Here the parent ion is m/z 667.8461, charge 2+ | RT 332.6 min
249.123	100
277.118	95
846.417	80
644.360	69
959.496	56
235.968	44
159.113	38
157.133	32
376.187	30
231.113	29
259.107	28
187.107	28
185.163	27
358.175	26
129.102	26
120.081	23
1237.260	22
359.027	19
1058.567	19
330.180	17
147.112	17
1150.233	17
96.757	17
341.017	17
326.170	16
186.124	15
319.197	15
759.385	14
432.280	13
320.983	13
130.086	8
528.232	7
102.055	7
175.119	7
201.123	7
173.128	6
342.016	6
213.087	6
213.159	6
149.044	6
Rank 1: EFVISDPDITAK
Confidence in the match: 0.99
Formula: C60H95N13O21 | Theoretical neutral mass: 1333.6765 Da | Mass error: +0.8 ppm | Matched intensity: 67% | Backbone bonds with an ion: 8 of 11 | Protein match: glycine hydroxymethyltransferase (TRIADDRAFT_53932, B3RMF1) | Measured neutral mass: 1333.678 Da
Annotation: 102.055 a1, 120.081 Imm-F, 129.102 y1-18, 130.086 y1-17, 147.112 y1, 185.163 internal-VI-28, 201.123 y2-17, 213.087 internal-DP, 213.159 internal-VI, 249.123 a2, 259.107 b2-18, 277.118 b2, 319.197 y3, 326.170 internal-PDI, 358.175 b3-18, 376.187 b3, 432.280 y4, 644.360 y6, 759.385 y7, 846.417 y8, 959.496 y9, 1058.567 y10

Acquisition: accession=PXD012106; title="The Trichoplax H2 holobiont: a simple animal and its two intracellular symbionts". Sample species: Trichoplax sp. H2. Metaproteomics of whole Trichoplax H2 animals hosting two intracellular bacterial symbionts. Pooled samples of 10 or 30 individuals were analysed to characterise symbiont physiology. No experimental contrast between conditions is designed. Conditions of this sample: material: whole animals. Digestion of the proteins employed trypsin. Spectra were acquired by HCD fragmentation; the instrument was Q Exactive.